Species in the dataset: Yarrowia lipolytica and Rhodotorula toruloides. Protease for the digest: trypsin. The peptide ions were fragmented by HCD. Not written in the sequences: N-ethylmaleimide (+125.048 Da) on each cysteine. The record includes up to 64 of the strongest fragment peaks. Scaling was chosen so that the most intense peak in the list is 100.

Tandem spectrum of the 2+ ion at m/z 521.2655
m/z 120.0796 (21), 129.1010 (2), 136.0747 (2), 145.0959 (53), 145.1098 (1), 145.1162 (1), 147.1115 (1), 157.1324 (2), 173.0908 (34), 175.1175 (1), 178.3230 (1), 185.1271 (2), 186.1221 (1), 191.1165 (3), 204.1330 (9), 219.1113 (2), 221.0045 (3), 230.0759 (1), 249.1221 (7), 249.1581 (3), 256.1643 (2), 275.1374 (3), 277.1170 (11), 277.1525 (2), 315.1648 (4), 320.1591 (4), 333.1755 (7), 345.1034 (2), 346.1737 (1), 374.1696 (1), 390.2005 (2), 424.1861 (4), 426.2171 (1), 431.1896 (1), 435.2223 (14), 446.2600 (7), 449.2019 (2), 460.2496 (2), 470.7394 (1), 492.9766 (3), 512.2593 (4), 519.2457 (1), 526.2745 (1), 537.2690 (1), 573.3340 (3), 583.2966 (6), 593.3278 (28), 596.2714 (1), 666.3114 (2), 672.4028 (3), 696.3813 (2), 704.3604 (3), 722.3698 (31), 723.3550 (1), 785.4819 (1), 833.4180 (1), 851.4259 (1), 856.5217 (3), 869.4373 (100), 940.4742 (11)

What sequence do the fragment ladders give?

Given a precursor m/z of 521.2655 and a charge of 2+, the neutral mass equals 1040.516 Da.

y-ion ladder, read starting at the C-terminus, from H2O plus a proton (19.018):
y1 147.1115: +128.0937 = K
y2 204.1330: +57.0215 = G
y3 333.1755: +129.0425 = E
y4 446.2600: +113.0845 = L/I
y5 593.3278: +147.0678 = F
y6 722.3698: +129.0420 = E
y7 869.4373: +147.0675 = F
y8 940.4742: +71.0369 = A
Subtract the last y ion from the whole peptide (MH+): 101.05 = T

b series from the N-terminal end, starting value H+ (1.007):
b2 173.0908: +172.0835 = a gap that could be A + T
b3 320.1591: +147.0683 = F
b4 449.2019: +129.0428 = E
b5 596.2714: +147.0695 = F

We match the spectrum to TAFEFLEGK, calculated mass 1040.518 Da. These steps cannot tell L from I.

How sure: 99%
Ions assigned: 869.4373 y7, 145.0959 a2, 173.0908 b2, 722.3698 y6, 593.3278 y5, 120.0796 imm F, 435.2223 y7²⁺, 277.1170 internal-FE, 940.4742 y8, 204.1330 y2, 333.1755 y3, 446.2600 y4, 249.1221 internal-FE-CO, 512.2593 parent-H2O²⁺, 315.1648 y3-H2O, 320.1591 b3, 424.1861 internal-FEF, 704.3604 y6-H2O, 191.1165 internal-AF-CO, 219.1113 internal-AF, 449.2019 b4, 390.2005 internal-EFL, 129.1010 y1-H2O, 537.2690 internal-FEFL, 147.1115 y1, 519.2457 internal-EFLE, 426.2171 y7-H2O²⁺, 470.7394 y8²⁺, 186.1221 y2-H2O, 851.4259 y7-H2O, 596.2714 b5, 431.1896 b4-H2O